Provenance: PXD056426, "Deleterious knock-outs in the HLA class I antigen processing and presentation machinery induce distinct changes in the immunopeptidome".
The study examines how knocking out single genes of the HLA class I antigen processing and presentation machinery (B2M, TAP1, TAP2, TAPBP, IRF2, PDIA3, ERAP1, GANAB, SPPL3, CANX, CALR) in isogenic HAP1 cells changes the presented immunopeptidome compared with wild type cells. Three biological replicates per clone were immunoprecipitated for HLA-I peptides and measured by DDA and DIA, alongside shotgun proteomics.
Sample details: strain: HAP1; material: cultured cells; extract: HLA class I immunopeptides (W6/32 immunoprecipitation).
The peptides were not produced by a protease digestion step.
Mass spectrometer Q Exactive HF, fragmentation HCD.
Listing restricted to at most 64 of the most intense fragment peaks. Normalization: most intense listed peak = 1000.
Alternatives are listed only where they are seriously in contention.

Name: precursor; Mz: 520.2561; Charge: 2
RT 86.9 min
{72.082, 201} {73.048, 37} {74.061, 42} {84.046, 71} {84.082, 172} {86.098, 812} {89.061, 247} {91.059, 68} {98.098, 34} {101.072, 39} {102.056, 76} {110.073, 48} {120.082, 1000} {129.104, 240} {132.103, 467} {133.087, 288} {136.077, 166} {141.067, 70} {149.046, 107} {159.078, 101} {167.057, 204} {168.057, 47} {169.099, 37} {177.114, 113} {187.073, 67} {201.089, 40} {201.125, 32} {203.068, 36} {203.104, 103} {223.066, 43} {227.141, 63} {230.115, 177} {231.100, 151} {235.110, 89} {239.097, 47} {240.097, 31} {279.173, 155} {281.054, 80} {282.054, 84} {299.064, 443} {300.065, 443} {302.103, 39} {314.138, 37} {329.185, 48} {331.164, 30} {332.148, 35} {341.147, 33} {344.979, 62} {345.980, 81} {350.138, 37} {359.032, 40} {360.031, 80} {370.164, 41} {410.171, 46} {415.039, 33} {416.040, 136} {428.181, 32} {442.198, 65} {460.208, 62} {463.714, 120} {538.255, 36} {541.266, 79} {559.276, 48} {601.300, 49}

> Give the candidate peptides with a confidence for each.
TETQVSDFL
Confidence in the match: 0.99

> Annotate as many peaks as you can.
72.082 (immonium V), 74.061 (a1), 84.046 (immonium E-H2O), 86.098 (immonium L/I), 101.072 (immonium Q), 102.056 (immonium E), 120.082 (immonium F), 132.103 (y1), 203.068 (internal-SD), 203.104 (a2), 230.115 (internal-TQ), 231.100 (b2), 279.173 (y2), 314.138 (b3-H2O), 329.185 (internal-TQV), 332.148 (b3), 350.138 (internal-SDF), 442.198 (b4-H2O), 460.208 (b4), 541.266 (b5-H2O), 559.276 (b5)

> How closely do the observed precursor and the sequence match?
Expected m/z 520.2508; deviation +10.3 ppm.

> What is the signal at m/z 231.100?
Identity of m/z 231.100: b2 - the first 2 residues (TE), charge 1+.

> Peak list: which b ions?
b2, b3, b4 and b5.

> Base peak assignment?
Peak at m/z 120.082, assigned immonium F: the immonium ion of phenylalanine.